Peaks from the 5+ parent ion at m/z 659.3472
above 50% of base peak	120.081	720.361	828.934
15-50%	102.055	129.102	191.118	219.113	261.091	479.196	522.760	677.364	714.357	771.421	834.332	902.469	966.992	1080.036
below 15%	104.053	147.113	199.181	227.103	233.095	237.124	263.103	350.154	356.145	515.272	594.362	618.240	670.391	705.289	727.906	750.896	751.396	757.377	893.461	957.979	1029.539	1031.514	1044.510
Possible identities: {"TYGFHFTIPALVVEKDAVFIPAGWDNEKK": "60%"}
Precursor neutral mass: 3291.700 Da
Fragment matches: 102.055 = E immonium | 120.081 = F immonium | 129.102 = y1-H2O | 147.113 = y1 | 237.124 = a2 | 522.760 = y9++ | 1044.510 = y9

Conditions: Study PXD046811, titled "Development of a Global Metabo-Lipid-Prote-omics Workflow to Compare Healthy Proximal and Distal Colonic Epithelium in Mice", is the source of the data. The sample is from Mus musculus. Conditions of this sample: genotype: wild type; health: healthy. The sample was digested using trypsin. Instrument: Q Exactive HF-X (fragmentation by HCD).